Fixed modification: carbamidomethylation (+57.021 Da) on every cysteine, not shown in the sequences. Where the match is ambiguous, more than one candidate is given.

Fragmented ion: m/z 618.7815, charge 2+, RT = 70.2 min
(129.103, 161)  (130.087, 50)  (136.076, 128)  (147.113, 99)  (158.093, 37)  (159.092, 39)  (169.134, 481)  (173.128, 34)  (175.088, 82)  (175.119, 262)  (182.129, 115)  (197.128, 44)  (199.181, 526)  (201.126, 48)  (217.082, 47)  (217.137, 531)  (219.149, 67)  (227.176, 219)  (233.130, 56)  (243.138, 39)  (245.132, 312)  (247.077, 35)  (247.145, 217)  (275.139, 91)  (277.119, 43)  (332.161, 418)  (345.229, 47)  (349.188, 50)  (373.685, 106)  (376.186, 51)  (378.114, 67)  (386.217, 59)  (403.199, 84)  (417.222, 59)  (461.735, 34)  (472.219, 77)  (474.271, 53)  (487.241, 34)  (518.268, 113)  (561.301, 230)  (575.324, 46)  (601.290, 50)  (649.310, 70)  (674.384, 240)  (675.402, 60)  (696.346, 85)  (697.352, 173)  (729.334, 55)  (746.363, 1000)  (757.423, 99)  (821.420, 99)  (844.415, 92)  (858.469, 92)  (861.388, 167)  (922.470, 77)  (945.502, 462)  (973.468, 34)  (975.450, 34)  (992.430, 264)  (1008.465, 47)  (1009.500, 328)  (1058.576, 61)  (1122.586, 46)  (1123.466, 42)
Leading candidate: LMMDPMTGANR, very strong
Modified residues: none; Theoretical neutral mass: 1235.5461 Da; Mass error: +1.9 ppm; Backbone bonds with an ion: 8 of 10; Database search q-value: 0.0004; Measured neutral mass: 1235.548 Da; Order not fixed by the main ion series: G8-N10
Peaks accounted for:
158.093	y1-NH3
175.119	y1
217.137	a2
245.132	b2
373.685	y7^2
378.114	internal MMD
417.222	y4
518.268	y5
649.310	y6
729.334	y7-NH3
746.363	y7
861.388	y8
992.430	y9
1123.466	y10
Another precursor seems to contribute: ILSTM[+15.9949]LSEAVR, charge 2, m/z 618.34; its peaks: b2 227.176, y4 474.271, y5 561.301, y6 674.384, y7 821.420, y8 922.470, y9 1009.500, y10 1122.586

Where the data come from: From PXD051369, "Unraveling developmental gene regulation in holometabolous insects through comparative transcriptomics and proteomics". Taxon: Bombyx mori. Experimental condition: material: whole animal; time: egg, freshly laid (white); stage: egg. Proteins were proteolysed with trypsin. Data were collected with HCD fragmentation on Orbitrap Exploris 480.